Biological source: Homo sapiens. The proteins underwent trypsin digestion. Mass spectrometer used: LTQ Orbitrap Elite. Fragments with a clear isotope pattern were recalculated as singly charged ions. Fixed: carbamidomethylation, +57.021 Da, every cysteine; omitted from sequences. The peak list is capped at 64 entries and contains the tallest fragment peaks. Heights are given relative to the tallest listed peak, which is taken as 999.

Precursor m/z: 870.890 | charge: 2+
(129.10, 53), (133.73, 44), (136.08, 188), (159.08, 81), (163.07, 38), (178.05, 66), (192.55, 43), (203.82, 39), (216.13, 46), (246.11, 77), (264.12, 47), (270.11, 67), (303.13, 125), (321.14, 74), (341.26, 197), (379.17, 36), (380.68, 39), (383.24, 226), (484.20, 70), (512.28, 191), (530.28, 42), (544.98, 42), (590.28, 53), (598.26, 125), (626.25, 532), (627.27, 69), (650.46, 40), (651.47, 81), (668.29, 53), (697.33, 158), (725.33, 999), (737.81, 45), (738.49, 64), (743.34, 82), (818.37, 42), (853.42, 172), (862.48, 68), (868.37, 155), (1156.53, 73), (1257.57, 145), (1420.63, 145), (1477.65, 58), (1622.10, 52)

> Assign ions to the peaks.
| m/z | ion |
|---|---|
| 163.07 | y2 |
| 264.12 | y3 |
| 321.14 | y4 |
| 484.20 | y5 |
| 868.37 | y9 |
| 159.08 | b2 |
| 590.28 | b6 |
| 1156.53 | b11 |
| 1257.57 | b12 |
| 1420.63 | b13 |
| 1477.65 | b14 |
| 818.37 | b16 2+ |
| 246.11 | y3-H2O |
| 303.13 | y4-H2O |
| 270.11 | b3-H2O |
| 136.08 | imm Y |

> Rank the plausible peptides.
ASESSKPWPDATYGTGS
Probability: 99%
Lower-ranked matches: nothing close

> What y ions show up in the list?
y2, y3, y4, y5 and y9.

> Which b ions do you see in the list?
b2, b6, b11, b12, b13, b14 and b16.

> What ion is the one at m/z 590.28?
m/z 590.28 is b6: the first 6 residues (ASESSK), charge 1+.

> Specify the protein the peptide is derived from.
Thyroid hormone receptor-associated protein 3 (THRAP3, Q9Y2W1), residues 216 to 232.